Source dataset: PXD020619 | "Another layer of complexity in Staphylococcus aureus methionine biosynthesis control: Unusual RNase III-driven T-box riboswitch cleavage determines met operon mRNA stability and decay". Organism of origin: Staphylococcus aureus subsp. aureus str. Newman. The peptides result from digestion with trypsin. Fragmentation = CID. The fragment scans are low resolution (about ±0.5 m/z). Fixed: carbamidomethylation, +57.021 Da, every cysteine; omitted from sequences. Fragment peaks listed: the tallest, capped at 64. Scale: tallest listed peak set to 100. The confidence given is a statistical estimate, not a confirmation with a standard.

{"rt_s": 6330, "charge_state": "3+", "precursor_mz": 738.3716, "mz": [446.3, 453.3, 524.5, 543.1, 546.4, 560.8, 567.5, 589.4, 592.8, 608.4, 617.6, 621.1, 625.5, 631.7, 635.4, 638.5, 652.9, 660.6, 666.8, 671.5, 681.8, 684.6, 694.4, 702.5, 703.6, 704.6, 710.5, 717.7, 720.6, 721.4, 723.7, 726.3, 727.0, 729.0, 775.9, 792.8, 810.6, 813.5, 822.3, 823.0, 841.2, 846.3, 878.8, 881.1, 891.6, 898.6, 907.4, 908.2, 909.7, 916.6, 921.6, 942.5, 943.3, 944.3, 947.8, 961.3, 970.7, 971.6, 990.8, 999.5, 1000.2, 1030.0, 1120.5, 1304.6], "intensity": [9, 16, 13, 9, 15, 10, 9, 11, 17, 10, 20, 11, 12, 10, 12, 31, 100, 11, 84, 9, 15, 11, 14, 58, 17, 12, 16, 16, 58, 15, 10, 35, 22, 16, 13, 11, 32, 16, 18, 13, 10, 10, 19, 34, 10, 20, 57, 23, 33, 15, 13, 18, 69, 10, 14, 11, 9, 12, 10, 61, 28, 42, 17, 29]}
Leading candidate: SGETEDTTIADIAVATNAGQIK[+8.0142], probable, 90%
Modified residues: a heavy SILAC label on K22
Chemical formula: C85[13C]6H153N23[15N]2O38
Monoisotopic mass: 2212.0950 Da
Error: -0.9 ppm
Intensity explained: 37%
Bond coverage: 10 of 21
Protein match: Enolase (eno, A6QF85)
Protein's organism: Staphylococcus aureus
Precursor neutral mass: 2212.093 Da
Order not shown by the fragments: S1-E3, T4-T7, T8-D11, A15-T16, G19-I21
Peaks accounted for:
| m/z | ion |
|---|---|
| 453.3 | y4 |
| 524.5 | y5 |
| 638.5 | y6 |
| 810.6 | y8 |
| 970.7 | y19++ |
| 720.6 | b7 |
| 1120.5 | b11 |
| 560.8 | b11++ |
| 617.6 | b12++ |
| 1304.6 | b13 |
| 652.9 | b13++ |
| 702.5 | b14++ |
| 881.1 | b18++ |
| 1030.0 | b21++ |
| 891.6 | y9-H2O |
| 909.7 | y9 or b19++ |
| 721.4 | b7 13C |